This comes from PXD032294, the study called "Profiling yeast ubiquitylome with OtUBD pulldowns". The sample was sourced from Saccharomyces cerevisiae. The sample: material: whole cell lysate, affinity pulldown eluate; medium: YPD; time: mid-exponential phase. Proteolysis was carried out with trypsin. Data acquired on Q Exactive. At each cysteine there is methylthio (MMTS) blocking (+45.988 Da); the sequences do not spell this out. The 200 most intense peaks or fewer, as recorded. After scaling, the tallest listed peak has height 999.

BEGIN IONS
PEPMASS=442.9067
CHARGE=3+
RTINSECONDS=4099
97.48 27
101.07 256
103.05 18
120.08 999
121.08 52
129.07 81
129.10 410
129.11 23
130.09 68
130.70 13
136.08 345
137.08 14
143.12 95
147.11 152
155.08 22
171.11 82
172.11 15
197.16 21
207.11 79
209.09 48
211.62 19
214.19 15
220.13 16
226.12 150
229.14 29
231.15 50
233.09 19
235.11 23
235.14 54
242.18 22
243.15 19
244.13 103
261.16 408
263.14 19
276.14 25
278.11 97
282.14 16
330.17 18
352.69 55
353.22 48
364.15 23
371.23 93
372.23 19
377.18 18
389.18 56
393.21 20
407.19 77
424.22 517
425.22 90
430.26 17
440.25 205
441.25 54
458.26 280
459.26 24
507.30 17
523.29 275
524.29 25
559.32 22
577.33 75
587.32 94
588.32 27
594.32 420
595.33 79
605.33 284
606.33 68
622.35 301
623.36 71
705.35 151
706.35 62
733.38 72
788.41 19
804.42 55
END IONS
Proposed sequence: KLESFQAVYNK
Conf.: 0.99
Modified residues: none
Formula: C61H95N15O18
Calculated mass: 1325.6980 Da
Error: +0.2 ppm
Cleavages seen: 9 of 10
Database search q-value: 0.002
Precursor neutral mass: 1325.698 Da
Termini: one end was not made by the enzyme
Stretches of unproven order: K1-L2
Assignments: {"120.08": "F immonium", "424.22": "y3", "594.32": "y5", "129.10": "y1-H2O", "261.16": "y2", "136.08": "Y immonium", "605.33": "b5", "458.26": "b4", "523.29": "y4", "101.07": "Q immonium", "440.25": "b4-H2O", "147.11": "y1", "705.35": "y6-NH3", "244.13": "y2-NH3", "278.11": "int. YN", "143.12": "int. AV-CO", "587.32": "b5-H2O", "371.23": "b3", "425.22": "y3 isotope", "171.11": "int. AV", "595.33": "y5 isotope", "207.11": "int. SF-CO", "407.19": "y3-NH3", "577.33": "a5", "733.38": "b6", "130.09": "y1-NH3", "606.33": "b5 isotope", "706.35": "y6-NH3 isotope", "804.42": "b7", "441.25": "b4-H2O isotope", "235.14": "int. VY-CO", "121.08": "F immonium isotope", "353.22": "b3-H2O", "588.32": "b5-H2O isotope", "524.29": "y4 isotope", "459.26": "b4 isotope", "364.15": "int. ESF", "235.11": "int. SF", "242.18": "b2", "243.15": "y2-H2O", "372.23": "b3 isotope", "263.14": "int. VY", "330.17": "int. LES", "377.18": "int. VYN", "430.26": "a4", "214.19": "a2", "137.08": "Y immonium isotope"}